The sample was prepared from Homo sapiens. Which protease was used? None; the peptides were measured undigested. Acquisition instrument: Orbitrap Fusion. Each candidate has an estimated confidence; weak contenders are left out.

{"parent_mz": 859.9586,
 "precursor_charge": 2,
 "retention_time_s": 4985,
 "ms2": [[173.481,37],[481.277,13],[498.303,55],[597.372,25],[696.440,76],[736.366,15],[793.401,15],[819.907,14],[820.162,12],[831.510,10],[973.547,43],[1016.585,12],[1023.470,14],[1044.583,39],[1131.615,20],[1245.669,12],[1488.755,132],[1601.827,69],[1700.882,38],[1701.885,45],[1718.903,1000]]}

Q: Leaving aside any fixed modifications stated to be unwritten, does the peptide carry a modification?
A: No reportable modification.

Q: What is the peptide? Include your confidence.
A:
#1 RIIDVVYNASNNELV [0.99]

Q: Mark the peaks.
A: 481.277: b4-17, 498.303: b4, 597.372: b5, 696.440: b6, 736.366: b13-17(2+), 973.547: b8, 1016.585: a9, 1023.470: y9, 1044.583: b9, 1131.615: b10, 1245.669: b11, 1488.755: b13, 1601.827: b14, 1718.903: precursor

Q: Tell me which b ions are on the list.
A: b4, b5, b6, b8, b9, b10, b11, b13 and b14.

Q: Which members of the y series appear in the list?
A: y9.

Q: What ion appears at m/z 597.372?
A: The signal at m/z 597.372 is annotated b5: the first 5 residues (RIIDV), charge 1+.

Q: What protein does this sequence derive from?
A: Small ribosomal subunit protein eS8 (RPS8, P62241), residues 77 to 91.